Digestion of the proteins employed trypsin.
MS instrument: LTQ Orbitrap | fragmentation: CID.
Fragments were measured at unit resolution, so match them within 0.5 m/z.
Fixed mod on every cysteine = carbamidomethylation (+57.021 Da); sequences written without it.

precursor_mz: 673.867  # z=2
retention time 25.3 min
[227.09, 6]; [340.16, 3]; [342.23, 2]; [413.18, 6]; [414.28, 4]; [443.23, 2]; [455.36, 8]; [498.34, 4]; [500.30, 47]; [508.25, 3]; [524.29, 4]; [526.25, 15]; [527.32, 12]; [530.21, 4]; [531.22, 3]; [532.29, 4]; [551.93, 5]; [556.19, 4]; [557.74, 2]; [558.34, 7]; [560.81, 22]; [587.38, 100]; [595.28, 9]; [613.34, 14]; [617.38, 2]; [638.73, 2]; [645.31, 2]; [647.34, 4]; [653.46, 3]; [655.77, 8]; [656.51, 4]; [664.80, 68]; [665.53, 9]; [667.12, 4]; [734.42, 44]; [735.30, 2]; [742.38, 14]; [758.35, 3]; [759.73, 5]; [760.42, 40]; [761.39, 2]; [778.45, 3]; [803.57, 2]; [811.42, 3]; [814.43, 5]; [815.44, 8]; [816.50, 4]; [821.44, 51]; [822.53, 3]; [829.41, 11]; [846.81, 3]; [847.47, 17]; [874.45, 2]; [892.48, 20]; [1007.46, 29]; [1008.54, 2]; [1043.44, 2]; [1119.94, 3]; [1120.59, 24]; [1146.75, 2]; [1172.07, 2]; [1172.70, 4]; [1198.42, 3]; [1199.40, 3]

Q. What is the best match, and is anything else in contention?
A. LLLDASFSPVER (confident, 99%)

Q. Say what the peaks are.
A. 227.09 is b2, 340.16 is b3, 455.36 is b4, 498.34 is a5, 500.30 is y4, 508.25 is b5-H2O, 526.25 is b5, 560.81 is y10++, 587.38 is y5, 595.28 is b6-H2O, 613.34 is b6, 617.38 is y11++, 664.80 is precursor-H2O++, 734.42 is y6, 735.30 is y6 13C, 742.38 is b7-H2O, 760.42 is b7, 761.39 is b7 13C, 821.44 is y7, 822.53 is y7 13C, 829.41 is b8-H2O, 847.47 is b8, 874.45 is y8-H2O, 892.48 is y8, 1007.46 is y9, 1008.54 is y9 13C, 1120.59 is y10, 1172.70 is b11

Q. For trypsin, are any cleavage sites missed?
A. None were missed.

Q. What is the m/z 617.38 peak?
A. m/z 617.38 is y11++: the last 11 residues (LLDASFSPVER), charge 2+.

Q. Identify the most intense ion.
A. The identity of the m/z 587.38 peak is y5: the last 5 residues (SPVER), charge 1+.

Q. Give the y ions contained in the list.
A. y4, y5, y6, y7, y8, y9, y10 and y11.